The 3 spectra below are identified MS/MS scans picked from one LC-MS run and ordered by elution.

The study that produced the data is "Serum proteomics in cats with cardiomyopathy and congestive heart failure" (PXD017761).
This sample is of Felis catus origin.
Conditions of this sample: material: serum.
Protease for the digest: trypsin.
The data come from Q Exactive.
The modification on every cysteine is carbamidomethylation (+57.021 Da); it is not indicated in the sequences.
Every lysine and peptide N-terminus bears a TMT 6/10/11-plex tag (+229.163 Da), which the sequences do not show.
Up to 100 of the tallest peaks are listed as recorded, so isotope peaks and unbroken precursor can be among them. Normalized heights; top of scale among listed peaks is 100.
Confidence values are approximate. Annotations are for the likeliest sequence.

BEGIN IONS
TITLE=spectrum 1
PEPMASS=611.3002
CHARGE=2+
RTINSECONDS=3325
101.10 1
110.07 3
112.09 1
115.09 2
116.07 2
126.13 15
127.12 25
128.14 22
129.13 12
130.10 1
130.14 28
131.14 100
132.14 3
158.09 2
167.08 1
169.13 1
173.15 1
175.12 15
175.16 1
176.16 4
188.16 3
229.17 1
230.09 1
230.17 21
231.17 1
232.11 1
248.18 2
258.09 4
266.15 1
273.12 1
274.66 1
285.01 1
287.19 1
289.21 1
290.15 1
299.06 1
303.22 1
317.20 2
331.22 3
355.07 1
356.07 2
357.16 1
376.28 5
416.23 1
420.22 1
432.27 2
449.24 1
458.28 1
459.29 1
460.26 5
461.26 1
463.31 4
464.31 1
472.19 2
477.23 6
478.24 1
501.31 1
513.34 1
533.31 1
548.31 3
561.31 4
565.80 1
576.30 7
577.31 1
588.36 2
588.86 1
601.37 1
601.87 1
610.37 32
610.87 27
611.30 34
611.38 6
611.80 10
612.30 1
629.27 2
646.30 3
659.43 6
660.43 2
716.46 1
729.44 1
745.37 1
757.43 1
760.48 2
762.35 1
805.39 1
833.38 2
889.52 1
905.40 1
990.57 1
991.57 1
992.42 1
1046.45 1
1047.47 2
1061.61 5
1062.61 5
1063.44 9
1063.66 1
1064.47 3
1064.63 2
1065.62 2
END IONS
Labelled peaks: {"175.12": "y1 +R", "290.15": "y2 +D", "646.30": "y5 +PCV", "745.37": "y6 +V", "905.40": "y7 +C", "317.20": "b1 +S", "477.23": "b2 +C", "576.30": "b3 +V", "833.38": "b5 +PC", "158.09": "y1-NH3", "273.12": "y2-NH3", "629.27": "y5-NH3", "289.21": "a1", "449.24": "a2", "548.31": "a3", "805.39": "a5", "611.30": "parent++", "357.16": "internal-CVP", "472.19": "internal-PCVD", "112.09": "imm(R-NH3)", "230.17": "intact tag", "126.13": "tag reporter", "127.12": "tag reporter", "128.14": "tag reporter", "129.13": "tag reporter", "130.14": "tag reporter", "131.14": "tag reporter", "132.14": "tag reporter isotope", "231.17": "intact tag isotope", "478.24": "b2 isotope", "577.31": "b3 isotope", "611.80": "parent++ isotope", "612.30": "parent++ 2nd isotope"}
Suggested sequence: SCVPCVDR
ID confidence: firm
Mods: only the fixed ones
Precursor error: +1.1 ppm
Intensity explained: 64%
Residues the ladder does not order: P4-C5

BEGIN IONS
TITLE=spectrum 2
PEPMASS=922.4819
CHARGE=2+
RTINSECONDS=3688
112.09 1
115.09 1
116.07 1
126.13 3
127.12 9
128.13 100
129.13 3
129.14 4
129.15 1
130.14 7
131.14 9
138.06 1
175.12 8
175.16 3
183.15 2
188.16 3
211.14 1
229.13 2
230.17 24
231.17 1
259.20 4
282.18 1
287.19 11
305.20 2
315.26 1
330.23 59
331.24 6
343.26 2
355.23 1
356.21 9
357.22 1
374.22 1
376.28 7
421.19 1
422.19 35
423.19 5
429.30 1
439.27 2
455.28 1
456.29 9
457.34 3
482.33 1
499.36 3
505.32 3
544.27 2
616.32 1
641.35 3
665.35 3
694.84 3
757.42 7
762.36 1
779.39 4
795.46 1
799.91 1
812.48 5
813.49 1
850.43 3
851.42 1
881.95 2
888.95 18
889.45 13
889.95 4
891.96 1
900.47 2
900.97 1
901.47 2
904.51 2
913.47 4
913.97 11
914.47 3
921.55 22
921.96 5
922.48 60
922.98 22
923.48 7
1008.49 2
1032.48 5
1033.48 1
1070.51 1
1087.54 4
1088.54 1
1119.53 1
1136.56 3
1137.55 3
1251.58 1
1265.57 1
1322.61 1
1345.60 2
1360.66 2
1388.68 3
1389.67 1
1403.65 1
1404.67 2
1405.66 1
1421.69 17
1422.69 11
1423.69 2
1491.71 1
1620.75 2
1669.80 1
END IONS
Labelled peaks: {"175.12": "y1 +R", "456.29": "y4 +PLA", "757.42": "y7 +ATE", "1032.48": "y9 +CD", "1345.60": "y12 +PTD", "343.26": "b1 +L", "499.36": "b2 +R", "812.48": "b5 +PTD", "1087.54": "b7 +CD", "544.27": "b7++", "1388.68": "b10 +ATE", "694.84": "b10++", "799.91": "b12++ +PL", "229.13": "y2-NH3", "439.27": "y4-NH3", "482.33": "b2-NH3", "795.46": "b5-NH3", "1070.51": "b7-NH3", "315.26": "a1", "913.47": "parent-H2O++", "913.97": "parent-NH3++", "922.48": "parent++", "282.18": "internal-PLA", "112.09": "imm(R-NH3)", "230.17": "intact tag", "126.13": "tag reporter", "127.12": "tag reporter", "128.13": "tag reporter", "129.13": "tag reporter", "129.14": "tag reporter", "130.14": "tag reporter", "131.14": "tag reporter", "231.17": "intact tag isotope", "813.49": "b5 isotope", "914.47": "parent-NH3++ isotope", "922.98": "parent++ isotope", "923.48": "parent++ 2nd isotope", "1033.48": "y9 isotope", "1088.54": "b7 isotope"}
Suggested sequence: LRPTDCDATEPLAR
ID confidence: firm
Mods: only the fixed ones
Precursor error: +1.7 ppm
Intensity explained: 53%
Residues the ladder does not order: P3-D5, C6-D7, A8-E10, P11-L12

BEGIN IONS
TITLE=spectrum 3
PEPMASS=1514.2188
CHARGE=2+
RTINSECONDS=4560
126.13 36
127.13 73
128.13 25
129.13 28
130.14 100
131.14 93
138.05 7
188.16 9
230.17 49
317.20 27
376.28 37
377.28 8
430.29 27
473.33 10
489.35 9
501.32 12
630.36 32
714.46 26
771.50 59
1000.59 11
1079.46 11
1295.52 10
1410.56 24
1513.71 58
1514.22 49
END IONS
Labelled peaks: {"376.28": "y1 +K", "489.35": "y2 +L", "714.46": "y4 +PQ", "771.50": "y5 +G", "1000.59": "y7 +TQ", "317.20": "b1 +S", "430.29": "b2 +L", "501.32": "b3 +A", "630.36": "b4 +E", "1079.46": "b7 +CCE", "1295.52": "b9 +SE", "1410.56": "b10 +D", "473.33": "a3", "1513.71": "parent++", "230.17": "intact tag", "126.13": "tag reporter", "127.13": "tag reporter", "128.13": "tag reporter", "129.13": "tag reporter", "130.14": "tag reporter", "131.14": "tag reporter", "377.28": "y1 isotope", "1514.22": "parent++ isotope"}
Suggested sequence: SLAECCESEDSAACINTQGPQLK as its M+1 isotope
ID confidence: good
Next best: SLAECCESEDSAACIN(deam)TQGPQLK (speculative)
A deamidated peptide is hard to tell from a heavier isotope of the unmodified one.
Mods: only the fixed ones
Intensity explained: 98%
Residues the ladder does not order: C5-E7, S8-E9, S11-N16, T17-Q18, P20-Q21